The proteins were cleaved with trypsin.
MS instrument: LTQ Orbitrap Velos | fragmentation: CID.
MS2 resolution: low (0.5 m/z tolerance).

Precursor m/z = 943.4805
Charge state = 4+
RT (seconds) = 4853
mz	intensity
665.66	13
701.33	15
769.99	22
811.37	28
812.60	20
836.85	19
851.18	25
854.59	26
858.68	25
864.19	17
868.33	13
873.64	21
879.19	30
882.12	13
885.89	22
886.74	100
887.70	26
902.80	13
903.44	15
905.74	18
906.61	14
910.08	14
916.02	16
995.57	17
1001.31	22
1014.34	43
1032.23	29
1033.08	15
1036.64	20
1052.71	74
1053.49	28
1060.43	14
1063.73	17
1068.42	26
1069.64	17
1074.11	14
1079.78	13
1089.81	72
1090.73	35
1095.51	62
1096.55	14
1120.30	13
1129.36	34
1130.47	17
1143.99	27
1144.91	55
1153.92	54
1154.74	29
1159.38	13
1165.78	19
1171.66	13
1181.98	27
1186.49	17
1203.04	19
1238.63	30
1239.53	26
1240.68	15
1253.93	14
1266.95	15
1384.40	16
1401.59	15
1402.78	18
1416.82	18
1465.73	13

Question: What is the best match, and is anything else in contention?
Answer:
1. LDIFKDFQEETVKDYEAGQLYGLEKFWAFLK, 99%

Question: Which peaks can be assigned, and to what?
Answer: y18(2+) at 1089.81, y19(2+) at 1153.92, b19(2+) at 1129.36, y10 at 1238.63, y17(2+) at 1032.23, y6 at 811.37, y10+i at 1239.53, y8 at 1068.42, y15(2+) at 885.89, b17(2+) or b26(3+) at 1036.64, y20(2+) at 1203.04, b24(2+) at 1416.82, b21(2+) at 1266.95, y11 at 1401.59, y21(2+) at 1253.93, b12 at 1465.73